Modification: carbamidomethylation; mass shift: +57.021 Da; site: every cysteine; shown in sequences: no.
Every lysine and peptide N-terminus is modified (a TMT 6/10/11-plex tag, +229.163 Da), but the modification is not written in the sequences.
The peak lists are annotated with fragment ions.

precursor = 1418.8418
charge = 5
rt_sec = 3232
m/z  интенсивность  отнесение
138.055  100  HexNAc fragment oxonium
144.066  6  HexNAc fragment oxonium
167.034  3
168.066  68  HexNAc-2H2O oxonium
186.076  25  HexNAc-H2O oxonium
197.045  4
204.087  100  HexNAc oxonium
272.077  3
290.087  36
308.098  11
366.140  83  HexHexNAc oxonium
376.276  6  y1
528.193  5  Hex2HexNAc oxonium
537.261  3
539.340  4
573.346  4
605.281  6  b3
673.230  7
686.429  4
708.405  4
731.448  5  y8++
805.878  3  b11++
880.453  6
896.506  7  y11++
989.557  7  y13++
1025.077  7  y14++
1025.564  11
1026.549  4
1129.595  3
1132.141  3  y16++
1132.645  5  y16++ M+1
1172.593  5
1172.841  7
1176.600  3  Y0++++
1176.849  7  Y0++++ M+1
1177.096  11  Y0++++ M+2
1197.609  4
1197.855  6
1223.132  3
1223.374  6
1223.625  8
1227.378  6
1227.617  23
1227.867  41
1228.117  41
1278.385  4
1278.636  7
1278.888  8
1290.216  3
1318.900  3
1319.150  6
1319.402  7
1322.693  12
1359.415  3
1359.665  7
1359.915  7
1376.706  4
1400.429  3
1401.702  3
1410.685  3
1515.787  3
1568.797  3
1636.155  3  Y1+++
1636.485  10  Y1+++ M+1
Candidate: EMDIVFHEHQDNGTQDDSLTLASVNTDFAFSLYKK carrying about 2385 Da of N-glycan of unsettled composition, taking the precursor as the M+2 isotope peak (confidence 0.90)
Precursor neutral mass: 7089.173 Da

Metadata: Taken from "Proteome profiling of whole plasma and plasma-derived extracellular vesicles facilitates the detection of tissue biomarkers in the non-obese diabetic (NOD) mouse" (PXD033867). The sample derives from Mus musculus. Enzyme: trypsin. Recorded with HCD fragmentation (instrument: Q Exactive HF).